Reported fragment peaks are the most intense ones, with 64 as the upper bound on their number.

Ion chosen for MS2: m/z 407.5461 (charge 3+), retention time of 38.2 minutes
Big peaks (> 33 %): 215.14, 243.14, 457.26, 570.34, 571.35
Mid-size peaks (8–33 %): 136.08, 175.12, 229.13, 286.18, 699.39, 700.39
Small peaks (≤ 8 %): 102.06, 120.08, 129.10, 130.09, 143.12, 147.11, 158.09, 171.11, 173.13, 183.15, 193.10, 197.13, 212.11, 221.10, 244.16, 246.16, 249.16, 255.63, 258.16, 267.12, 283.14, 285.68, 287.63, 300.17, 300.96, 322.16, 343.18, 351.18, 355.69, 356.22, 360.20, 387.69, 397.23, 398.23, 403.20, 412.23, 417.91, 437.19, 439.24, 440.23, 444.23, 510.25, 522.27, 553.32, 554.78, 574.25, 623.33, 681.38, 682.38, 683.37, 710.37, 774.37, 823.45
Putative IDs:
- LGYISIHDM(+15.99)R (prob. 90%)
Modifications: oxidation on M9
Chemical formula: C53H85N15O16S
Explained intensity: 10%
Cleavages seen: 7 of 9
Measured neutral mass: 1219.616 Da
Residues the ladder does not order: L1-G2, S5-I6
Fragment assignments: y1 175.12, y2 322.16, y3 437.19, y4 574.25, y4^2 287.63, y6 774.37, y6^2 387.69, y7^2 444.23, b2 171.11, y1-NH3 158.09, y2-CH4SO 258.16, y4-CH4SO 510.25, y4-CH4SO^2 255.63, y5-CH4SO 623.33, y6-CH4SO 710.37, y6-CH4SO^2 355.69, y7-CH4SO 823.45, y7-CH4SO^2 412.23, a2 143.12, imm(Y) 136.08
Likely co-fragmented peptide: LELPNAR, charge 2, m/z 406.74; its peaks: b2 243.14, y2 246.16, b3 356.22, y3 360.20, y4 457.26, y5 570.34, y6 699.39

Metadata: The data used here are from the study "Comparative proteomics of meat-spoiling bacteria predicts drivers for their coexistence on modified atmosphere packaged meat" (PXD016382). Conditions of this sample: material: bacterial cells; medium: meat simulation medium; time: exponential growth phase. Peptides were produced with trypsin as the protease. Acquired on Q Exactive HF-X with HCD.